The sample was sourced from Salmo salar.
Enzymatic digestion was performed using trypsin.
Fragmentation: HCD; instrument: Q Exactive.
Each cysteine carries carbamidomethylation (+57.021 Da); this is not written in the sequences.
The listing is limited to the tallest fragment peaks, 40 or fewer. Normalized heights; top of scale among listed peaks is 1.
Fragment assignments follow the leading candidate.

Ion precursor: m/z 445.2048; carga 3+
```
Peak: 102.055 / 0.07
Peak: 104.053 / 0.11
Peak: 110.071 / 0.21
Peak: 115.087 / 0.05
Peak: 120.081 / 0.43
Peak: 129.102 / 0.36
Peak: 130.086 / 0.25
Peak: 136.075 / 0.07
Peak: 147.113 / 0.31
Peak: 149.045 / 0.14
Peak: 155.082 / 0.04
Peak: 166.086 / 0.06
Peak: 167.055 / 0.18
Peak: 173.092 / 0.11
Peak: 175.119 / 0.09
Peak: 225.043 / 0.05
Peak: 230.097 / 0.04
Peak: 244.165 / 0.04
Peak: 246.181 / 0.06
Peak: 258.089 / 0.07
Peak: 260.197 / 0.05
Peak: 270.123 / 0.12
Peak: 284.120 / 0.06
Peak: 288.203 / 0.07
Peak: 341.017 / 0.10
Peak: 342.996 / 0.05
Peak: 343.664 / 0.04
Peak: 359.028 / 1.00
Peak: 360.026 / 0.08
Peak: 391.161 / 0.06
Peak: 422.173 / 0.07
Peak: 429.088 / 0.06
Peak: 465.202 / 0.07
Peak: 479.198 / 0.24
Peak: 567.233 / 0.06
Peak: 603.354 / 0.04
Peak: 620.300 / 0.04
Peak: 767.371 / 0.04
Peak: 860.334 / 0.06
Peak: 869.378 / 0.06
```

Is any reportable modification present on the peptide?
The answer is no.

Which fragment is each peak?
147.113 -> y1 | 246.181 -> y2 | 620.300 -> y5 | 767.371 -> y6 | 258.089 -> b2 | 567.233 -> b5 | 284.120 -> b5++ | 422.173 -> b7++ | 479.198 -> b8++ | 129.102 -> y1-H2O | 130.086 -> y1-NH3 | 230.097 -> a2 | 391.161 -> int(FEN) | 102.055 -> immonium E | 104.053 -> immonium M | 110.071 -> immonium H | 120.081 -> immonium F

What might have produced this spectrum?
PCATHFENMVK
Posterior probability: 99%
Lower-ranked matches: none found

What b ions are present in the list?
b2, b5, b7 and b8.

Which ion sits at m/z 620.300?
You are looking at y5 at m/z 620.300, which corresponds to the last 5 residues (ENMVK), charge 1+.

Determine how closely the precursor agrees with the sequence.
theoretical_mz=445.2058; error=-2.2 ppm.

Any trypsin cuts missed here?
Missed sites: 0.